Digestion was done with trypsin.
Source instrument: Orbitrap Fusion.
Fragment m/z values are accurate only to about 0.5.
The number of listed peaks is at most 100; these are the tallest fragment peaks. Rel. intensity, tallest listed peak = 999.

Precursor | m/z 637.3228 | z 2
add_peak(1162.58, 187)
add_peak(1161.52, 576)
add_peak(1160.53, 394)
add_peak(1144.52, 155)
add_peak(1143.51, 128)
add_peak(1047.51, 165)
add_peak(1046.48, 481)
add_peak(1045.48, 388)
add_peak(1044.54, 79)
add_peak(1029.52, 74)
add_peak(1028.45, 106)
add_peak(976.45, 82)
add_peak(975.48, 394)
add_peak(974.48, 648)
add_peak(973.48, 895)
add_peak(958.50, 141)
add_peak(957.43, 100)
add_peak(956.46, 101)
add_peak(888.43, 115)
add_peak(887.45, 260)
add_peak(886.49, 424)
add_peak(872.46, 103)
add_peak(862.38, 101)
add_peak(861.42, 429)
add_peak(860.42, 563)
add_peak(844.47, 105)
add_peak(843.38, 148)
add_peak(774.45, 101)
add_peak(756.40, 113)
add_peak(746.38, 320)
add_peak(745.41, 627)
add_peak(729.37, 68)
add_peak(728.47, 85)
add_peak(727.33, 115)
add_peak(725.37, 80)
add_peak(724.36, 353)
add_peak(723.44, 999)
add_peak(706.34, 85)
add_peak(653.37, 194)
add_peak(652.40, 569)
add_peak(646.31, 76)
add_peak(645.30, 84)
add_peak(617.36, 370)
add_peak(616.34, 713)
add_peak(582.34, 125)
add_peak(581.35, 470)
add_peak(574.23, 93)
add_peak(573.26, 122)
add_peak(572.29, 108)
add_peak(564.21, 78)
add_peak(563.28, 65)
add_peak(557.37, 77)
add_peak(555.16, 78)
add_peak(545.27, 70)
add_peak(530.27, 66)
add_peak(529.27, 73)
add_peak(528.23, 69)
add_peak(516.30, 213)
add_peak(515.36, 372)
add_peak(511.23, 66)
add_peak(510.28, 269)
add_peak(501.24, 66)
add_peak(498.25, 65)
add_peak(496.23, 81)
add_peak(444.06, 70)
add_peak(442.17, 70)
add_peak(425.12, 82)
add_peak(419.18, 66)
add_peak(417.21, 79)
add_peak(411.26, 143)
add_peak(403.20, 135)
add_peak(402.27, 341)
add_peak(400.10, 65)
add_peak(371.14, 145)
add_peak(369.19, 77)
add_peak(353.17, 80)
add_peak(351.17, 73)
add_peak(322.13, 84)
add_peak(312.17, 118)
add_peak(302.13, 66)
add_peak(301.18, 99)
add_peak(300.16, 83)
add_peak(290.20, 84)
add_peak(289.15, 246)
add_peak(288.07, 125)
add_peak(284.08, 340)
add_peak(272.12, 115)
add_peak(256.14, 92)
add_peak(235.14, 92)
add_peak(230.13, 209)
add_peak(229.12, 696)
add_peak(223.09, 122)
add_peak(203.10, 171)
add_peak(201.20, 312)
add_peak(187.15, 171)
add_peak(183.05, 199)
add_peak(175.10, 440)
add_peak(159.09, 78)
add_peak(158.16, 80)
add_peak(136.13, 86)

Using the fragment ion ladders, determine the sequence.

The precursor's neutral mass is 1272.631 Da, given m/z 637.3228 and charge 2+.

y ladder, read from the C-terminal end, beginning with water plus a proton (19.018):
y1 175.10: +156.08 = R
y2 289.15: +114.05 = N
y3 402.27: +113.12 = L/I
y4 515.36: +113.09 = L/I
y5 616.34: +100.98 = T
y6 745.41: +129.07 = E
y7 860.42: +115.01 = D
y8 974.48: +114.06 = N
y9 1045.48: +71.00 = A
y10 1160.53: +115.05 = D
End of the y ladder to MH+: 113.11 = L/I

b ions, from the N-terminus, starting at a proton (1.007):
b2 229.12: +228.11 = a gap (could be D + L/I, or E + V, or M + P, or N + N, in either order)
b3 300.16: +71.04 = A
b5 529.27: +229.11 = a gap (could be D + N, or K/Q + T, in either order)
b ion 872.46: +343.19 = an open gap
From the last b ion to the whole peptide (MH+, less water): 383.17 = an open gap

Sequence matched: IDANDETLINR (theoretical mass 1272.631 Da). Telling L from I takes more than these masses.

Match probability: 99%
Matched peaks:
y1: 175.10
a2: 201.20
b2: 229.12
a3 or y2-NH3: 272.12
y2: 289.15
b3: 300.16
y3: 402.27
y4-NH3: 498.25
a5: 501.24
y4: 515.36
b5: 529.27
y5: 616.34
y5 isotope: 617.36
y6: 745.41
y6 isotope: 746.38
y7-NH3: 843.38
y7: 860.42
b8: 872.46
y8-H2O: 956.46
y8: 974.48
y8 isotope: 975.48
y9-NH3: 1028.45
y9-NH3 isotope: 1029.52
y9: 1045.48
y10-NH3: 1143.51
y10: 1160.53